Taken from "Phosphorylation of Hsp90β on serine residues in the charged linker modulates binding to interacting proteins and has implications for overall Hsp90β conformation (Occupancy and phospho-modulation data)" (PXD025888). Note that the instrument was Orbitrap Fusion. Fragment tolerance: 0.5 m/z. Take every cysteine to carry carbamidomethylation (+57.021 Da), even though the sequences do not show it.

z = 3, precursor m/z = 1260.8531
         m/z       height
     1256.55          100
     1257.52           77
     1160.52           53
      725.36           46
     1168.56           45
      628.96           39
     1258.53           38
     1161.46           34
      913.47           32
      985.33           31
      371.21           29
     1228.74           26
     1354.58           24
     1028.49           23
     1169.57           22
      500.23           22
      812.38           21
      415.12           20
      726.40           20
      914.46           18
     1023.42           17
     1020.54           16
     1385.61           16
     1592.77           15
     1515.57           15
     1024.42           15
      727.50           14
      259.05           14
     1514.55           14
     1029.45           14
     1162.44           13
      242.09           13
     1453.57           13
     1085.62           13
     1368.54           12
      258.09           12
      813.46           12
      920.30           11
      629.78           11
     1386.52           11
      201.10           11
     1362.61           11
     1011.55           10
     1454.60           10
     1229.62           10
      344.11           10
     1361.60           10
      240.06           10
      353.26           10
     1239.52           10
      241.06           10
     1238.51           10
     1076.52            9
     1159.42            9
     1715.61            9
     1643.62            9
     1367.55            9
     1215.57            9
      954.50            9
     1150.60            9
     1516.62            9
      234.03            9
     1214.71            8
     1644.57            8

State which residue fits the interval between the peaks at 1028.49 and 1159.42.
The two peaks differ by 130.93; this matches methionine (M), residue mass 131.04.

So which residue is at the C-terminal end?
It is lysine (K).

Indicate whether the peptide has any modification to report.
Yes, namely phosphorylation on S7.

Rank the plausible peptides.
IKEEPVS[Phospho]EEGEEDEEQEAEEEPMDTSPSGLHSK
Probability correct: 99%

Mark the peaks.
y2+ (234.03); y7+ (725.36); y8+ (812.38); y9+ (913.47); y10+ (1028.49); y11+ (1159.42); y12+ (1256.55); y12++ (628.96); y13+ (1385.61); y14+ (1514.55); y15+ (1643.62); y28++ (1592.77); b2+ (242.09); b4+ (500.23); y10-NH3+ (1011.55); y12-H2O+ (1238.51); y12-NH3+ (1239.52); b10-H2O+ (1160.52); b13-H3PO4+ (1453.57); b16-H3PO4++ (920.30); b17-H3PO4++ (985.33); b18-H3PO4++ (1020.54); b3-H2O+ or y3-H2O+ (353.26); y3+ or b3+ (371.21); y7+ iso1 (726.40); y8+ iso1 (813.46); y9+ iso1 (914.46); y10+ iso1 (1029.45); b10-H2O+ iso1 (1161.46); y12+ iso1 (1257.52); y13+ iso1 (1386.52); b13-H3PO4+ iso1 (1454.60); y14+ iso1 (1515.57); y15+ iso1 (1644.57)